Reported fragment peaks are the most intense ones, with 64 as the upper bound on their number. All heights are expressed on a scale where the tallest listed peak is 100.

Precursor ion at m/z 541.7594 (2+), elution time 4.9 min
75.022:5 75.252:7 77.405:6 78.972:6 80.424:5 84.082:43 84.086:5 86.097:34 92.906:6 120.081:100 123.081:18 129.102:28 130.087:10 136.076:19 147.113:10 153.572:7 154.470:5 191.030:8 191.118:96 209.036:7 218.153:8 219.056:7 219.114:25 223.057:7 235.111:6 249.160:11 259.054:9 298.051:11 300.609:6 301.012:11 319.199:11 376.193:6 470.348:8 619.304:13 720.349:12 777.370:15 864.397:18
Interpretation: AFSGGSEQTAK
Estimated confidence: 99%
Chemical formula: C45H71N13O18
Theoretical neutral mass: 1081.5040 Da
Explained intensity: 63%
Bond coverage: 6 of 10
From protein: Uncharacterized protein (NITMOv2_0186, A0A0K2G6M7)
Location: 79-89
Neutral mass: 1081.504 Da
Order not fixed by the main ion series: A1-F2, G5-Q8
Peak assignments:
y1	147.113
y2	218.153
y3	319.199
y7	720.349
y8	777.370
y9	864.397
b2	219.114
y1-H2O	129.102
y1-NH3	130.087
a2	191.118
int FS	235.111
imm(K-NH3)	84.082
imm(F)	120.081

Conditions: The specimen is from Nitrospira moscoviensis. Recorded for this sample: strain: M-1; genome: NZ_CP011801.1; material: cells; medium: NOB mineral salts medium with nitrite; setting: membrane bioreactor, steady state; extract: membrane protein fraction (DDM solubilised). Cleavage enzyme: trypsin. Instrument of acquisition: Q Exactive.